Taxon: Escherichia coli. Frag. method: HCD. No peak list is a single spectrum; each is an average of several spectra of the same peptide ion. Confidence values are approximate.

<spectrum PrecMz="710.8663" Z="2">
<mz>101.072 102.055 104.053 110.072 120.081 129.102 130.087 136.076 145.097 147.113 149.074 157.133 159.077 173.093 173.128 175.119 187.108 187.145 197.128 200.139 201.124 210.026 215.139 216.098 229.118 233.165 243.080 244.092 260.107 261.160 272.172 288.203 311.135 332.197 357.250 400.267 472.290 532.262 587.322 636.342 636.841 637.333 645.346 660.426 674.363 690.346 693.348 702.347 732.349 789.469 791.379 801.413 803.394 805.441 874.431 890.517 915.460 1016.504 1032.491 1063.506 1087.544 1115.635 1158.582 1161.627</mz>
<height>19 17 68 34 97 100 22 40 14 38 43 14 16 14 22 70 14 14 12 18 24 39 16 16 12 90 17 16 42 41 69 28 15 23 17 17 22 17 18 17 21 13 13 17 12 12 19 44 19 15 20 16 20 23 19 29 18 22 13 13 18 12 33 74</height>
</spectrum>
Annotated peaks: {"101.072": "Imm-Q", "102.055": "Imm-E", "104.053": "Imm-M", "120.081": "Imm-F", "175.119": "y1", "243.080": "b2-NH3", "260.107": "b2", "272.172": "y2", "400.267": "y3", "636.342": "y11-H2O++", "636.841": "y11-H2O++ iso1", "637.333": "y11-H2O++ iso2", "645.346": "y11++", "660.426": "y5", "702.347": "parent-NH3++", "789.469": "y6", "890.517": "y7", "1161.627": "y10"}
Matches:
1. MQGS(fo)VTEFLKPR (firm)
Modifications: formylation on S4
Calculated monoisotopic mass: 1419.7180 Da
Intensity explained: 37%
Bond coverage: 8 of 11
Protein's organism: Escherichia coli